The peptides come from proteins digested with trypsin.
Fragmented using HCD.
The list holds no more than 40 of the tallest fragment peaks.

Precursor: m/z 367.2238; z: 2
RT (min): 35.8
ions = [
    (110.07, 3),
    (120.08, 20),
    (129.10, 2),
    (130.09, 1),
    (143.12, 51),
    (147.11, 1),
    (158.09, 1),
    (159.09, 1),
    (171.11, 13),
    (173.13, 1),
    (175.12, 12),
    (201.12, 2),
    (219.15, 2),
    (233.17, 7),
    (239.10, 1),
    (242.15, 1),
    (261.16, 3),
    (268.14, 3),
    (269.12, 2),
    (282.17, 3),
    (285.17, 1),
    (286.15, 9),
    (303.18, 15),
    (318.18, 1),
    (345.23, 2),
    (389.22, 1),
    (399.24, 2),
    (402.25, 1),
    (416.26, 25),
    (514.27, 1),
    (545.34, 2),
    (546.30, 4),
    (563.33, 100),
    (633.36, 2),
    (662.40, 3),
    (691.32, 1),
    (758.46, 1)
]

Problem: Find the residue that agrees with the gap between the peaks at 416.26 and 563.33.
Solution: Taking the difference yields 147.07, in agreement with phenylalanine (F), residue mass 147.07.

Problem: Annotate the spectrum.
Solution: 120.08 Imm-F, 143.12 a2, 158.09 y1-NH3, 171.11 b2, 175.12 y1, 233.17 FL-CO internal, 242.15 LQ internal, 261.16 FL internal, 282.17 y4²⁺, 285.17 y2-H2O, 286.15 y2-NH3, 303.18 y2, 318.18 b3, 389.22 FLQ internal, 399.24 y3-NH3, 416.26 y3, 546.30 y4-NH3, 563.33 y4, 662.40 y5

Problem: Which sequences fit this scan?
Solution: AVFLQR
How sure: confident

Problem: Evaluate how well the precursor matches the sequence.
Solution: +6.5 ppm, based on a calculated m/z of 367.2214.

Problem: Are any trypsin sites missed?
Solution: Zero.